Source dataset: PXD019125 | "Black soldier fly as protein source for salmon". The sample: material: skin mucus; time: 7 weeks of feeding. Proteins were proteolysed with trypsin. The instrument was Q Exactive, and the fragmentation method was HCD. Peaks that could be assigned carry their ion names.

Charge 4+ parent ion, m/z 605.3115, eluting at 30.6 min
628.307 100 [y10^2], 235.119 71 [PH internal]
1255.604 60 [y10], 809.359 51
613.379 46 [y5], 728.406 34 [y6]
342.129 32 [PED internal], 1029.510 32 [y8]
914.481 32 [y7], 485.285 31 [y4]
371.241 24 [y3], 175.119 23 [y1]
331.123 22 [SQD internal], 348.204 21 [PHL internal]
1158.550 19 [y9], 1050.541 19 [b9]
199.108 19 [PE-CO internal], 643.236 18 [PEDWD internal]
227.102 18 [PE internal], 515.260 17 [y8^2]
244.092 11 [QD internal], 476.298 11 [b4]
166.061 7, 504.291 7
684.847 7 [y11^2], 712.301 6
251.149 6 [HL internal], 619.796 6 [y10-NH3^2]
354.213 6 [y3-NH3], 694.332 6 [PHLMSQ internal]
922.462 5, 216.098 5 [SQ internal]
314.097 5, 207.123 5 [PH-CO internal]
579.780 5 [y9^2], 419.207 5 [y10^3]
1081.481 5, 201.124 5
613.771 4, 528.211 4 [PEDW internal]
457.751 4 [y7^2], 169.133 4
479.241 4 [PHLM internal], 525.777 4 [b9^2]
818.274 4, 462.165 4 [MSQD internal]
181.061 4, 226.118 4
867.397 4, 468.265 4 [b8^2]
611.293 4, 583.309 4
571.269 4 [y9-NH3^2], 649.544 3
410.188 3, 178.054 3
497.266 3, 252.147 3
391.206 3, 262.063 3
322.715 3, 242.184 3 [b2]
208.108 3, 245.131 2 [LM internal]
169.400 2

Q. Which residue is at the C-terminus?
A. The residue is arginine (R).

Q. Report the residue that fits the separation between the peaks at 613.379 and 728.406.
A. gap=115.027; residue=aspartate (D); residue mass=115.027

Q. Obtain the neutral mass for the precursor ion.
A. The neutral mass is 2417.217 Da, from (m/z − 1.00728) × 4.

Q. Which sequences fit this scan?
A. LKPHLMSQDIPEDWDKNPVR, probability 0.99

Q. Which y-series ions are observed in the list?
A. y1, y3, y4, y5, y6, y7, y8, y9, y10 and y11.

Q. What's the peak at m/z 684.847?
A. The ion at m/z 684.847 is y11^2, corresponding to the last 11 residues (IPEDWDKNPVR), charge 2+.

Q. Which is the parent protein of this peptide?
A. Protein disulfide-isomerase (p4hb, A0A1S3PX04), residues 349 to 368 (other genes whose proteins hold it: 1).

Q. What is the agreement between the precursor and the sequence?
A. The m/z should be 605.3113 in theory, so the error is +0.3 ppm.